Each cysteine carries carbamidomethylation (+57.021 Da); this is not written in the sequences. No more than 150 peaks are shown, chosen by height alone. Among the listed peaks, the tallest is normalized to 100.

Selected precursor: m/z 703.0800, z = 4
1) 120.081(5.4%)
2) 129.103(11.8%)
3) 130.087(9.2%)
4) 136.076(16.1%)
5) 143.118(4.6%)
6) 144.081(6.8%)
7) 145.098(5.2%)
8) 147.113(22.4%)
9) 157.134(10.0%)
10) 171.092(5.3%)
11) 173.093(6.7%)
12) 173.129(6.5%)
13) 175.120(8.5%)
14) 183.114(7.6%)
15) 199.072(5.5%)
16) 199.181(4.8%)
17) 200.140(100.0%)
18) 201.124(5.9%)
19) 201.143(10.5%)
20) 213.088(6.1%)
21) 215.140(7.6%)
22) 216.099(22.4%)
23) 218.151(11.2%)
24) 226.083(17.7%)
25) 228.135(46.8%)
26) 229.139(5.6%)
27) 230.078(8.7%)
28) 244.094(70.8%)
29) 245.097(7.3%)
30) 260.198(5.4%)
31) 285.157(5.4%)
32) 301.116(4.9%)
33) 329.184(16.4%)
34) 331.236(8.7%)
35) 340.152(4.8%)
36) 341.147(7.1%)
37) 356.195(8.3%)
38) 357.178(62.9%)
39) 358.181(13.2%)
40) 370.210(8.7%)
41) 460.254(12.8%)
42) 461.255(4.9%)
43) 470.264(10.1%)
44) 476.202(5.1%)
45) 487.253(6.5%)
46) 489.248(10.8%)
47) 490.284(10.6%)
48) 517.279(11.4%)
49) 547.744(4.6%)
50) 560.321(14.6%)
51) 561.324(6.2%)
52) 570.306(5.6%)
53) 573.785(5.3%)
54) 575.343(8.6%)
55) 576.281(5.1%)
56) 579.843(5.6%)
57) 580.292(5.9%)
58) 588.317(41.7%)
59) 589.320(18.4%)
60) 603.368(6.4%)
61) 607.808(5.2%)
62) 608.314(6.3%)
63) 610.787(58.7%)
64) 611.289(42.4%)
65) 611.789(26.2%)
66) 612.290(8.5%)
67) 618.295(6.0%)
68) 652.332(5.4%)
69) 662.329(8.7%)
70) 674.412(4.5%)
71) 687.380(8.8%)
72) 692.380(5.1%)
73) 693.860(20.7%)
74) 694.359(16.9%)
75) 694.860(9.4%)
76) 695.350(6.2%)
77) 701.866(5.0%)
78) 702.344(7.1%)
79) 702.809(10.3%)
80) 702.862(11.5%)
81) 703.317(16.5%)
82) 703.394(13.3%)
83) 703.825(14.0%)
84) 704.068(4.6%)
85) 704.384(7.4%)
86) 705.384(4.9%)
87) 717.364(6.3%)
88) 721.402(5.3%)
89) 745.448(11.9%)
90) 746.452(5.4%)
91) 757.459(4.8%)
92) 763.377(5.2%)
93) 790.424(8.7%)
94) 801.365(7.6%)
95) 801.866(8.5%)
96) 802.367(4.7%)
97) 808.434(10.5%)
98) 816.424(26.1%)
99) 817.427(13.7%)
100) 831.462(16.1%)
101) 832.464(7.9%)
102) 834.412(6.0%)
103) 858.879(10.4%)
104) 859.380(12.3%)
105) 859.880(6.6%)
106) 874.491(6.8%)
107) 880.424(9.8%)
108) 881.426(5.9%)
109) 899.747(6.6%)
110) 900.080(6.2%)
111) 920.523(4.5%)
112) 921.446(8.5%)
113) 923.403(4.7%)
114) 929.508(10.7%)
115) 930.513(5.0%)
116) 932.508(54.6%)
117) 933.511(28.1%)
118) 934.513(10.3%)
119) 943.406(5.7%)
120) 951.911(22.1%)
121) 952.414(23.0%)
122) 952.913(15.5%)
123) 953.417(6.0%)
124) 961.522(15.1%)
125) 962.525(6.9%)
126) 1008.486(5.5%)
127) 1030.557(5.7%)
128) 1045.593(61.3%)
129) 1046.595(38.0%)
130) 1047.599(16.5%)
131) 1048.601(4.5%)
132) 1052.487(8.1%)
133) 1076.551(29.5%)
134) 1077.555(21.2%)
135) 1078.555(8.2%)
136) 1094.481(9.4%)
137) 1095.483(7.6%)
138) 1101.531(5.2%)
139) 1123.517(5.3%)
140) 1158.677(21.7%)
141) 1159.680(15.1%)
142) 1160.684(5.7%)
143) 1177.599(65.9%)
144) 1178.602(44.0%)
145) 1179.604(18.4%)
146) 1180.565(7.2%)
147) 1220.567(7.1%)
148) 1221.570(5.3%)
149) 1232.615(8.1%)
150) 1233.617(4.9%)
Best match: IGATHAGISVGEDGASHQCNEDIALMR
Posterior probability: 0.90
Mods: only the fixed ones
Share of listed intensity explained: 9%
Bonds covered: 10 of 26
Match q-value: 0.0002
Stretches of unproven order: I1-G7, G14-D22, A24-M26
What each peak is:
- y1, 175.120
- y4, 490.284
- y5, 603.368
- y14²⁺, 801.365
- y15²⁺, 858.879
- y16²⁺, 923.403
- y17²⁺, 951.911
- b7, 608.314
- b8, 721.402
- b9, 808.434
- y17-NH3²⁺, 943.406
- b9-H2O, 790.424
- a2, 143.118
- y14²⁺ iso1, 801.866
- y14²⁺ iso2, 802.367
- y15²⁺ iso1, 859.380
- y15²⁺ iso2, 859.880
- y17²⁺ iso1, 952.414
- y17²⁺ iso2, 952.913
- y17²⁺ iso3, 953.417
Probably mixed in: NLTDSEAETIIAK [z=2] - y1 147.113, y2 218.151, b2 228.135, b3 329.184, y3 331.236, y6 674.412, y7 745.448, y8 874.491, y9 961.522, y10 1076.551, y11 1177.599

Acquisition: Proteins extracted from anaerobic cultures, FASP trypsin digestion (30 kDa filters), desalted; 1 µg peptides on XSelect CSH C18 nanoLC, 90 min gradient, Orbitrap Fusion DDA, HCD MS2 at 30,000 resolution, 5 m/z isolation window. Sample details: organism: mouse cecal microbiota; treatment: 100% U-13C glucose labelling; medium: deoxygenated M9 medium with 0.3 g/L sodium thioglycolate; setting: anaerobic incubation. enzyme=trypsin. Fragmentation by HCD; spectra measured on Orbitrap Fusion Lumos.